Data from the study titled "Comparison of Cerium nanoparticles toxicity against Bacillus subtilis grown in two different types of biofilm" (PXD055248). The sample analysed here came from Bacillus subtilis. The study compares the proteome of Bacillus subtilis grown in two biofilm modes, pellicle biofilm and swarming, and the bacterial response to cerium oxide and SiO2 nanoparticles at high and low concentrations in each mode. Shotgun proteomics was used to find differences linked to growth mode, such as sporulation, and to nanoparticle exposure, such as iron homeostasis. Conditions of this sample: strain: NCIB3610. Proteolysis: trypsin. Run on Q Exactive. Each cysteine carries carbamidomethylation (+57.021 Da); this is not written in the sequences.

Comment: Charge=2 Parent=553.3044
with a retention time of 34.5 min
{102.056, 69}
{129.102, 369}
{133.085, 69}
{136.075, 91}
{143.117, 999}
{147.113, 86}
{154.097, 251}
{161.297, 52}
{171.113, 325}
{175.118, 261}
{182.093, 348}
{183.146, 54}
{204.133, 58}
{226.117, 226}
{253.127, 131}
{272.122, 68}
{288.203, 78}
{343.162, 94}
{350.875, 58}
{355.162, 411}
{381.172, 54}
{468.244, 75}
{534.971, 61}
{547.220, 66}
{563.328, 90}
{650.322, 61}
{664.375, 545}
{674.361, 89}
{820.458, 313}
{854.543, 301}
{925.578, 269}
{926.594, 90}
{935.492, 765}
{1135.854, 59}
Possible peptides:
- AVDGVTFQIR (confidence 0.99)
Molecular formula: C49H80N14O15; Explained intensity: 52%; Backbone bonds with an ion: 7 of 9; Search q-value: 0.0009; Protein match: Putative oligopeptide transport ATP-binding protein YkfD (ykfD, C0SP98); Neutral mass: 1104.594 Da
Matched peaks: 175.12 [y1], 288.20 [y2], 563.33 [y4], 664.38 [y5], 820.46 [y7], 935.49 [y8], 468.24 [y8++], 171.11 [b2], 343.16 [b4], 143.12 [a2], 272.12 [VDG internal]